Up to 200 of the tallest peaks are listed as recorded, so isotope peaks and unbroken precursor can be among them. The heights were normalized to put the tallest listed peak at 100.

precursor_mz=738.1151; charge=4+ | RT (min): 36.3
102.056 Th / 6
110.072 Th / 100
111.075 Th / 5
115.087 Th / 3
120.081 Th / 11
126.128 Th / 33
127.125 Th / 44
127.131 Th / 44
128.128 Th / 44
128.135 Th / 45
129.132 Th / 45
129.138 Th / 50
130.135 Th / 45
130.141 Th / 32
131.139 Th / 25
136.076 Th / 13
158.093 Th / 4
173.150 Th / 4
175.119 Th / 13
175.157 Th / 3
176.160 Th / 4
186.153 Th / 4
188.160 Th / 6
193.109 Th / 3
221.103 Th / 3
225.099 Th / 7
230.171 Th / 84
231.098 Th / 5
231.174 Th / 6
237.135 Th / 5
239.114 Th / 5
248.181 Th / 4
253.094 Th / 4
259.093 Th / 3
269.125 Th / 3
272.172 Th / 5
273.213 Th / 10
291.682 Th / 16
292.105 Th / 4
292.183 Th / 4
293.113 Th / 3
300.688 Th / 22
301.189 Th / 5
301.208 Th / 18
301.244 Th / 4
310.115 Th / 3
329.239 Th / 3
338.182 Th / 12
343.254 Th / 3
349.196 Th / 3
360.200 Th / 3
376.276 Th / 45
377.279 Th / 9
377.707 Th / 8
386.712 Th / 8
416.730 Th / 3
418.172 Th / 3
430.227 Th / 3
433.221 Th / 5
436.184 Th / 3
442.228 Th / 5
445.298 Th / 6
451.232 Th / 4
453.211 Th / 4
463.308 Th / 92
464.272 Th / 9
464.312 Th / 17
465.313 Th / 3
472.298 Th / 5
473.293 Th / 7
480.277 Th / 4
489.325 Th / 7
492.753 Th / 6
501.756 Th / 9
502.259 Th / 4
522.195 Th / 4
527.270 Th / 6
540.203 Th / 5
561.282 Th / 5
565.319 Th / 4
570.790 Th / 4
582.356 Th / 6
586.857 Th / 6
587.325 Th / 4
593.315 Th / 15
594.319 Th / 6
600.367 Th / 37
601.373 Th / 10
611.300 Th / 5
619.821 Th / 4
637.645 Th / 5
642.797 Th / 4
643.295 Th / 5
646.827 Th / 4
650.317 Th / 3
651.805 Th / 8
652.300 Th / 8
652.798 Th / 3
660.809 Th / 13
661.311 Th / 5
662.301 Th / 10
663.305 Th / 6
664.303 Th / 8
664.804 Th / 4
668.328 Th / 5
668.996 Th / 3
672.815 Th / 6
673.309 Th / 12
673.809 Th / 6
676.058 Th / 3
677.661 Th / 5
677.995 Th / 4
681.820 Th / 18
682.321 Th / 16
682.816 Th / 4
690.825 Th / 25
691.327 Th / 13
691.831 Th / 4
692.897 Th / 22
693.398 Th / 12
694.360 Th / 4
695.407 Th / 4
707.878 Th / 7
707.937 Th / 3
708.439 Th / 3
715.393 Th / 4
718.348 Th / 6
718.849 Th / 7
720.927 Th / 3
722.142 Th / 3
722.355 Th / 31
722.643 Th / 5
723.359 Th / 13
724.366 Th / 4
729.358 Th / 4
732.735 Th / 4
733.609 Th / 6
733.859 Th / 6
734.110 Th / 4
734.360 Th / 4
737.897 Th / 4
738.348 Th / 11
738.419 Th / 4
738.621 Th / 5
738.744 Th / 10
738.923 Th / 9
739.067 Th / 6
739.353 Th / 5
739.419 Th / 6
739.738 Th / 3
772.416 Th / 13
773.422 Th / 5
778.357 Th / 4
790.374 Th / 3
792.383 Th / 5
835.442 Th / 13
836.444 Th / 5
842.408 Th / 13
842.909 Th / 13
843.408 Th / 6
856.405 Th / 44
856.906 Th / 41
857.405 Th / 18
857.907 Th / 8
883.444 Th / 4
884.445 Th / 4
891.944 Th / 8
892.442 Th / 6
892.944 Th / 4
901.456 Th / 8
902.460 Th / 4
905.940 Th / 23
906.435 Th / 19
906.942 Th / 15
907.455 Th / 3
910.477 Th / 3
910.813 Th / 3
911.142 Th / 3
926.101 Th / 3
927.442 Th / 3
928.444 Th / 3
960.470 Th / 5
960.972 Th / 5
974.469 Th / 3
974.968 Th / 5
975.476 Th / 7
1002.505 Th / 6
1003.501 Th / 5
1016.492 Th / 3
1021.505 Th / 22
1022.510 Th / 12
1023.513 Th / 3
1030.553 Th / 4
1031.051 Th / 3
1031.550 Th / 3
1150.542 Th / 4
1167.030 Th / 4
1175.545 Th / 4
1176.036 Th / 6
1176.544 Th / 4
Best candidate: [TMT6plex]-AYEEIADEERFEVHTEGDHSK[TMT6plex], probability 0.99
PTMs: a TMT 6/10/11-plex tag on the N-terminus and a TMT 6/10/11-plex tag on K21
Calculated monoisotopic mass: 2948.4194 Da
Share of listed intensity explained: 72%
Bond coverage: 17 of 20
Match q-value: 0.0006
Source protein: Myomesin 2 (Myom2, Q14BI5)
Observed mass: 2948.431 Da
Residues whose order the peaks leave open: A6-D7, E9-R10, F11-E12
Peak labels: 102.056 imm. E; 110.072 imm. H; 111.075 imm. H M+1; 120.081 imm. F; 126.128 reporter ion; 127.125 reporter ion; 127.131 reporter ion; 128.128 reporter ion; 128.135 reporter ion; 129.132 reporter ion; 129.138 reporter ion; 130.135 reporter ion; 130.141 reporter ion; 131.139 reporter ion; 136.076 imm. Y; 221.103 int HT-H2O; 225.099 int HS; 230.171 cleaved tag; 231.098 int TE; 231.174 cleaved tag M+1; 237.135 int VH; 239.114 int HT; 253.094 int DH; 259.093 int EE; 273.213 a1; 291.682 y3-H2O^2; 292.183 y3-H2O^2 M+1; 293.113 int YE; 300.688 y3^2; 301.189 y3^2 M+1; 301.208 b1; 310.115 int GDH; 338.182 int VHT; 349.196 y4-H2O^2; 376.276 y1; 377.279 y1 M+1; 377.707 y5-H2O^2; 386.712 y5^2; 433.221 int ERF; 442.228 y6-H2O^2; 445.298 y2-H2O; 451.232 y6^2; 463.308 y2; 464.272 b2; 464.312 y2 M+1; 465.313 y2 M+2; 492.753 y7-H2O^2; 501.756 y7^2; 502.259 y7^2 M+1; 561.282 y8-H2O^2; 565.319 a3; 582.356 y3-H2O; 593.315 b3; 594.319 b3 M+1; 600.367 y3; 601.373 y3 M+1; 619.821 y9^2; 694.360 a4; 715.393 y4; 718.348 b10^2; 718.849 b10^2 M+1; 722.355 b4; 723.359 b4 M+1; 724.366 b4 M+2; 733.609 prec-H2O^4; 733.859 prec-NH3^4; 734.110 prec-NH3^4 M+1; 734.360 prec-NH3^4 M+2; 772.416 y5; 773.422 y5 M+1; 835.442 b5; 836.444 b5 M+1; 856.405 b12^2; 856.906 b12^2 M+1; 857.405 b12^2 M+2; 857.907 b12^2 M+3; 883.444 y6-H2O; 884.445 y6-H2O M+1; 891.944 y13-NH3^2; 892.442 y13-NH3^2 M+1; 892.944 y13-NH3^2 M+2; 901.456 y6; 902.460 y6 M+1; 905.940 b13^2; 906.435 b13^2 M+1; 906.942 b13^2 M+2; 974.469 b14^2; 974.968 b14^2 M+1; 975.476 b14^2 M+2; 1002.505 y7; 1003.501 y7 M+1; 1021.505 b7; 1022.510 b7 M+1; 1023.513 b7 M+2; 1150.542 b8; 1167.030 b18-NH3^2; 1175.545 b18^2

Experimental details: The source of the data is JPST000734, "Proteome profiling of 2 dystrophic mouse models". Source species: Mus musculus. Recorded for this sample: strain: C57BL/6 background; material: tibialis anterior muscle; health: mixed: healthy and Duchenne muscular dystrophy models; time: 16 weeks of age; multiplexed genotypes: wild type, mdx, mdx52 (3 mice each); fraction: IEF fraction 44. Peptides were generated by digestion with trypsin. Acquisition details: instrument Q Exactive, fragmentation HCD.